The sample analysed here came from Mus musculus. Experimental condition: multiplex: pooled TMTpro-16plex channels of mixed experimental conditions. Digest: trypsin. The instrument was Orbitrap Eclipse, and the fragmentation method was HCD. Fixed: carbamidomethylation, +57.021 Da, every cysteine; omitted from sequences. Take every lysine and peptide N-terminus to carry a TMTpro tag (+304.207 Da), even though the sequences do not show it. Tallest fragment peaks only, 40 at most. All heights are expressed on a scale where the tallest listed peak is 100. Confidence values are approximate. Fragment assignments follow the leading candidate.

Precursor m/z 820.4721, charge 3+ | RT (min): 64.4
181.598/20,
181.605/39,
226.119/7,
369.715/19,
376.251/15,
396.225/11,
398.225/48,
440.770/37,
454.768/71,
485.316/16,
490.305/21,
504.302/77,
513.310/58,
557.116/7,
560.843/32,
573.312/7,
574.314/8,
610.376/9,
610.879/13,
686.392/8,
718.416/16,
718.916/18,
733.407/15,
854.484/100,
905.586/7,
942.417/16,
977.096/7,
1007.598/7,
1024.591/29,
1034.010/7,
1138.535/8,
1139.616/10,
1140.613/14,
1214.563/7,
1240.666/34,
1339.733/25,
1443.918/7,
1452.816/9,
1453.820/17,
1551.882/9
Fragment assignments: 226.119 is PQ internal, 369.715 is b4²⁺, 376.251 is b1, 396.225 is PQGL internal, 398.225 is b5²⁺, 454.768 is b6²⁺, 485.316 is a2, 504.302 is b7²⁺, 513.310 is b2, 560.843 is b8²⁺, 573.312 is y6, 610.376 is b9²⁺, 610.879 is b9²⁺ iso1, 686.392 is y7, 718.416 is b11²⁺, 718.916 is b11²⁺ iso1, 854.484 is y9, 1007.598 is b7, 1024.591 is y11, 1139.616 is y12, 1240.666 is y13, 1339.733 is y14, 1452.816 is y15, 1551.882 is y16
Match: AHPQGLVLVTDAVPALGLGNGR
Estimated probability: 0.99
Not ruled out: n/a
Molecular formula: C103[13C]7H184N30[15N]2O31
Error: -1.5 ppm
Matched intensity: 73%
Cleavages seen: 13 of 21
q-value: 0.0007
Stretches of unproven order: P3-Q4, A12-V13, P14-A15, G17-R22